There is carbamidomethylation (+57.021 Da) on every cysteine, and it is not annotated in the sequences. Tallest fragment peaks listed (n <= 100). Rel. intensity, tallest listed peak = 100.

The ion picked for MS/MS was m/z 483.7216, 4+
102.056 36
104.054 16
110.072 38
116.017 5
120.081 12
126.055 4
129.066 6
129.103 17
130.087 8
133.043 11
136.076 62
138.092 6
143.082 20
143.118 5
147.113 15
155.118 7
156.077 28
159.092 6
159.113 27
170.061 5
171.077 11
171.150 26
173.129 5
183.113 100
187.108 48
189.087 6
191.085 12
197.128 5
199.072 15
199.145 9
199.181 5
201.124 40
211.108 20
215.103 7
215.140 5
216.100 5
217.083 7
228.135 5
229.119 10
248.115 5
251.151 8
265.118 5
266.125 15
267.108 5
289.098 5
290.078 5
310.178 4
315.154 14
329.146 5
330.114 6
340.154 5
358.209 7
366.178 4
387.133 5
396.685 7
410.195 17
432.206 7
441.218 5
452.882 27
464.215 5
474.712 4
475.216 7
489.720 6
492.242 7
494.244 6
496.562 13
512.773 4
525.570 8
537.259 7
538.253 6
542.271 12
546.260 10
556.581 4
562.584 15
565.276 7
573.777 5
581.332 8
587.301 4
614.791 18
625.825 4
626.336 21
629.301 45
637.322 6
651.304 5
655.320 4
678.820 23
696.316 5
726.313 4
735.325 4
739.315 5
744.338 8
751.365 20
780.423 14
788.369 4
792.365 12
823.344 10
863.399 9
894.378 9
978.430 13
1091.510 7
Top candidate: EVESMGAHLN[Deamidated]AYSTREH - confident, 99%
PTMs: deamidation on N10 | Calculated monoisotopic mass: 1930.8479 Da | Error: +4.8 ppm | Bonds covered: 13 of 16 | Taxon: Homo sapiens | Observed mass: 1930.857 Da
Peak annotations:
- 156.077: y1
- 441.218: y3
- 542.271: y4
- 629.301: y5
- 315.154: y5^2
- 792.365: y6
- 396.685: y6^2
- 863.399: y7
- 432.206: y7^2
- 978.430: y8
- 489.720: y8^2
- 1091.510: y9
- 546.260: y9^2
- 614.791: y10^2
- 410.195: y10^3
- 678.820: y12^2
- 452.882: y12^3
- 744.338: y13^2
- 496.562: y13^3
- 525.570: y14^3
- 229.119: b2
- 267.108: y2-H2O
- 537.259: y9-H2O^2
- 211.108: b2-H2O
- 340.154: b3-H2O
- 823.344: b8-H2O
- 102.056: a1
- 201.124: a2
- 129.066: GA internal
- 171.077: ST-H2O internal
- 189.087: ST internal
- 199.072: ES-H2O internal
- 217.083: ES internal
- 251.151: HL internal
- 266.125: GAH internal
- 366.178: HLN[Deamidated] internal
- 104.054: Imm-M
- 110.072: Imm-H
- 136.076: Imm-Y

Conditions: Taxon: Homo sapiens. Fragmented using HCD.